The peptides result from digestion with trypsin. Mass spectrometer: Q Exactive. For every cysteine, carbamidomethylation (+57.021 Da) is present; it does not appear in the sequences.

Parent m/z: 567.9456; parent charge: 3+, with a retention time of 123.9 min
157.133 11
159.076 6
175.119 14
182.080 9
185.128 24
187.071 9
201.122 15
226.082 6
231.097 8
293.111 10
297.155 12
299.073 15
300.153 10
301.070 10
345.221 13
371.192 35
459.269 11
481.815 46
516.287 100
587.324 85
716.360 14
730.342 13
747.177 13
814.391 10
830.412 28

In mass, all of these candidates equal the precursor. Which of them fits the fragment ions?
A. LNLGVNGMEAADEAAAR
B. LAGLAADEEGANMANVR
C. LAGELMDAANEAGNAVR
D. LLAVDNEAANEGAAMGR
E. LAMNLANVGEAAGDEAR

C. Matched b and y ions: 1 for A, 3 for B, 10 for C, 1 for D and 2 for E.

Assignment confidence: 99%
Matched peaks:
  157.133 a2
  159.076 GE-CO internal
  175.119 y1
  185.128 b2
  187.071 GE internal
  300.153 GEL internal
  345.221 y3
  371.192 b4
  459.269 y4
  516.287 y5
  587.324 y6
  716.360 y7
  730.342 b7
  830.412 y8